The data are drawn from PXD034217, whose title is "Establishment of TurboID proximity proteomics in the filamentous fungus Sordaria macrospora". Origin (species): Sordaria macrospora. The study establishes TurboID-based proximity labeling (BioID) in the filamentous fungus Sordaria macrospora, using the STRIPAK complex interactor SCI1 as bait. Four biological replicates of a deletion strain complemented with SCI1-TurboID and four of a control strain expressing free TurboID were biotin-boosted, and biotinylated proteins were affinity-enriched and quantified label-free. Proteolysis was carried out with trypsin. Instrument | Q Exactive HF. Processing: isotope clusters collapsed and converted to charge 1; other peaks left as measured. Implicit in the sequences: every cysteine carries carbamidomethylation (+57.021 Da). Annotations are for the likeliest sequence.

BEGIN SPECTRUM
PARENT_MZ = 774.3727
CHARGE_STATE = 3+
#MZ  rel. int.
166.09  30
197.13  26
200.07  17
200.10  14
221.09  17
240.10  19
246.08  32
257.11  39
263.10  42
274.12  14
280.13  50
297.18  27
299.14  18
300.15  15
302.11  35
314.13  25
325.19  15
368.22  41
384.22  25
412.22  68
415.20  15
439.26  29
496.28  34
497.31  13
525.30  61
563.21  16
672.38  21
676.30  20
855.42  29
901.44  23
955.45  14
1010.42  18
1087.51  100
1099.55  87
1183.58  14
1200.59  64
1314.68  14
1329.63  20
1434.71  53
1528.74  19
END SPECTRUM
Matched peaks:
166.09: y1
200.10: int QA
263.10: y2-NH3
274.12: int DW-CO
280.13: y2
299.14: b3
300.15: int ADI
302.11: int DW
325.19: int PNI
384.22: a4
412.22: b4
415.20: int IDW
497.31: a5
525.30: b5
672.38: b6
901.44: b8
955.45: b9-NH3
1087.51: b10
1200.59: b11
1329.63: b12
1528.74: b14
Proposed peptides:
1) SPNIIFNDADIEQAIDWVNF, probability 99%
Formula: C106H153N25O34; Cleavages seen: 11 of 19; Protein: Aldehyde dehydrogenase (SMACR_08869, A0A8S8ZEQ2); Protein positions: 271-290; Precursor neutral mass: 2320.096 Da; Residues the ladder does not order: S1-N3, N7-D8, A9-D10, Q13-A14, I15-V18